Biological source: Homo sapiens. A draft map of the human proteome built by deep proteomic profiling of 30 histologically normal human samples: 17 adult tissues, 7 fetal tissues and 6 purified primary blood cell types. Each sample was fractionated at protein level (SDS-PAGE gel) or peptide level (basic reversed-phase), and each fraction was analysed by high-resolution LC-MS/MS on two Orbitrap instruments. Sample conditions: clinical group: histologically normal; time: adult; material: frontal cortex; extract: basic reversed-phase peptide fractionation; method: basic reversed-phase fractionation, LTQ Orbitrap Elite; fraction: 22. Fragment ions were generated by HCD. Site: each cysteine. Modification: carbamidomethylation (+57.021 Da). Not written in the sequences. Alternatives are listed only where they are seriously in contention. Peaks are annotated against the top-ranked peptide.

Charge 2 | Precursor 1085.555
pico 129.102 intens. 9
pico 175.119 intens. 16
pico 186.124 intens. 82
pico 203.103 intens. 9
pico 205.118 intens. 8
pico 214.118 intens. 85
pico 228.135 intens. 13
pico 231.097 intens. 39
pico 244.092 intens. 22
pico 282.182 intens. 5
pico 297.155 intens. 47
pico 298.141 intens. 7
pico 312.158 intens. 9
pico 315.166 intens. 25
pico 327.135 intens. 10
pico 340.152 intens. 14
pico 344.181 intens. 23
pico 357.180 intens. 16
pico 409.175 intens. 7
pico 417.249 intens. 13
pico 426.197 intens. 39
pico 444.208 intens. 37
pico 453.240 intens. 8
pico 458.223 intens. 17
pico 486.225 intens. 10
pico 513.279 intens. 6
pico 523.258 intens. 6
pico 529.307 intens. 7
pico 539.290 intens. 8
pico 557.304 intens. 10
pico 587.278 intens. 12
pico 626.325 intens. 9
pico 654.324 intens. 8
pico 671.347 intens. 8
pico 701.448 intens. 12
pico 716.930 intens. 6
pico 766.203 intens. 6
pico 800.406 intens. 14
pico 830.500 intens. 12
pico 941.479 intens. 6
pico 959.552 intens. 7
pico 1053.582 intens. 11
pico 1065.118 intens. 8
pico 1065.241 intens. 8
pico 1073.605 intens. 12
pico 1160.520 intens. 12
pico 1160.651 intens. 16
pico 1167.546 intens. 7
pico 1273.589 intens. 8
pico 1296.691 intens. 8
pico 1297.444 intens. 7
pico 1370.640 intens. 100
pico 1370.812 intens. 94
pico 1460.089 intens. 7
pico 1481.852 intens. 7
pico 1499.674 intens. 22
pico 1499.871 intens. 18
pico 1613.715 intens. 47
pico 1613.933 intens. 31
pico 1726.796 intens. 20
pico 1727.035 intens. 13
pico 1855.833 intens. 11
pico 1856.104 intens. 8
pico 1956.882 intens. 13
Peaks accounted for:
205.118,y2 +SV
214.118,b2 +NV
315.166,b3 +T
444.208,b4 +E
297.155,b3-H2O
298.141,b3-NH3
426.197,b4-H2O
186.124,a2
344.181,TEL internal
357.180,ELN internal
458.223,TELN internal
513.279,ERNL internal
Likeliest peptide: NVTELNEPLSNEERNLLSV
Conf.: high, 90%
Modified residues: none
Elemental formula: C91H152N26O35
Matched intensity: 33%
Backbone bonds with an ion: 4 of 18
Observed mass: 2169.095 Da